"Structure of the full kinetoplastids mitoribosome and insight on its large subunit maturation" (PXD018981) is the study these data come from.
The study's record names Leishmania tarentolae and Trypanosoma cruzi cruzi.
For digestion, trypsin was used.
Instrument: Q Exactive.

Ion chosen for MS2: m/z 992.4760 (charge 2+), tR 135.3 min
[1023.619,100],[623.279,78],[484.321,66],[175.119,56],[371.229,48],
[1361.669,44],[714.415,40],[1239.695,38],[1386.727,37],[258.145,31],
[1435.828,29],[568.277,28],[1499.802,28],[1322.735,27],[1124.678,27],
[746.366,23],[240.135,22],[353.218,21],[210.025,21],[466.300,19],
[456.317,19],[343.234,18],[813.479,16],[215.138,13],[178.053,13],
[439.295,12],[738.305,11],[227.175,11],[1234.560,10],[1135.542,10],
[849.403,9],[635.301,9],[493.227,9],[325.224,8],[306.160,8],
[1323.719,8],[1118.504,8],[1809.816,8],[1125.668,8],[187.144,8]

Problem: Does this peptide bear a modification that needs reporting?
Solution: No, there is none to report.

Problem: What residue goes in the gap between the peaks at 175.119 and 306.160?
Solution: The residue mass of methionine (M) is 131.040, which matches the gap of 131.041.

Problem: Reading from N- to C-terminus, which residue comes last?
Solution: That is arginine (R).

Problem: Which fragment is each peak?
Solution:
y1	175.119
a2	187.144
b2	215.138
y2	306.160
b4	493.227
y8^2	568.277
y4	623.279
y5	738.305
y11^2	746.366
b7	849.403
y8-NH3	1118.504
y8	1135.542
b11	1361.669
b14	1809.816

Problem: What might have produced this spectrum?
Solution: LTYDQLDQLRDWMMR
Est. probability: 0.99
Probable co-eluting peptide: IGSLLLM(+15.99)DTPLVTEPLVR/2 at m/z 992.06, with b3 258.145, b4 371.229, y4 484.321, y6 714.415, y7 813.479, y9 1023.619, y11 1239.695, y12 1386.727, b14 1499.802